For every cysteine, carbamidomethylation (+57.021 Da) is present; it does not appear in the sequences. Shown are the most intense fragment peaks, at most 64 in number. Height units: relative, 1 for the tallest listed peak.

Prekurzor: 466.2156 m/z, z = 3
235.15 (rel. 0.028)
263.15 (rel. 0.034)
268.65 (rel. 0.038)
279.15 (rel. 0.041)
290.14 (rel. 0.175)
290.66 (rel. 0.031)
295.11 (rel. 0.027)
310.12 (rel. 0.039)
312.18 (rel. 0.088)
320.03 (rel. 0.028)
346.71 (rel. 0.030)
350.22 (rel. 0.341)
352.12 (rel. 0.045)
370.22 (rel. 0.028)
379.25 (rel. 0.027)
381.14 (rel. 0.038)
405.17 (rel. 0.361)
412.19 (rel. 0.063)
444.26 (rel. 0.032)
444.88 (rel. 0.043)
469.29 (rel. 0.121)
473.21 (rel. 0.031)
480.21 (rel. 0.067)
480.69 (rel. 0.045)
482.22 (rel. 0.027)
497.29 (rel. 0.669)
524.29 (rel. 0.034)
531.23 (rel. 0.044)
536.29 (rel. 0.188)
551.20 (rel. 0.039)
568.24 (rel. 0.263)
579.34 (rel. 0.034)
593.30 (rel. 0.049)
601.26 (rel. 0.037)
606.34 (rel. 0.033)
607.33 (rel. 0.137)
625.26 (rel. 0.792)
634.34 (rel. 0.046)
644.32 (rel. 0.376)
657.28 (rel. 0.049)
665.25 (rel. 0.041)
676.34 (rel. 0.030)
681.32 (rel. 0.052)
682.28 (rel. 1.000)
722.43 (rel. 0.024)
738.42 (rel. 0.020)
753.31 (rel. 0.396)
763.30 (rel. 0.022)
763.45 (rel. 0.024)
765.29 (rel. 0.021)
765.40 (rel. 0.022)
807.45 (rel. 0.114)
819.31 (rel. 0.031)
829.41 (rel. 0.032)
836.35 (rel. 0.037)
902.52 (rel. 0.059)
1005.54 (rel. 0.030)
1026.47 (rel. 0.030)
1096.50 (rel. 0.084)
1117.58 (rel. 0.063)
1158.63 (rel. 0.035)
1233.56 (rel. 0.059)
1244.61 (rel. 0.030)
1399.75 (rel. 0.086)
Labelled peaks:
290.14,y2
405.17,y3
568.24,y4
625.26,y5
682.28,y6
753.31,y7
350.22,b3
497.29,b4
644.32,b5
829.41,b8
551.20,y4-NH3
665.25,y6-NH3
836.35,y8-CH4SO
1096.50,y10-CH4SO
1233.56,y11-CH4SO
765.40,b8-CH4SO
469.29,a4
444.88,prec-CH4SO³⁺
Proposed sequence: VHLFM[Oxidation]AGGYDDR (prob. 0.99)
Elemental formula: C61H89N17O19S | Theoretical neutral mass: 1395.6241 Da | Intensity explained: 70% | Backbone bonds with an ion: 8 of 11 | From protein: Alpha-1,3/1,6-mannosyltransferase ALG2 (Alg2, Q9DBE8) | Protein positions: 262-273 | Taxon: Mus musculus | Precursor neutral mass: 1395.625 Da | Order not fixed by the main ion series: V1-L3, D11-R12

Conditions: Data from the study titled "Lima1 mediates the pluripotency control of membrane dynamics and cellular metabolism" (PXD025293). Sample organism: Mus musculus. Experimental condition: treatment: proximity-dependent biotinylation of Lima1 interactors; extract: anti-biotin antibody enrichment of biotinylated peptides. The sample was digested using trypsin. These spectra were measured on timsTOF Pro. The software merged each recognised isotope cluster into one peak at charge 1.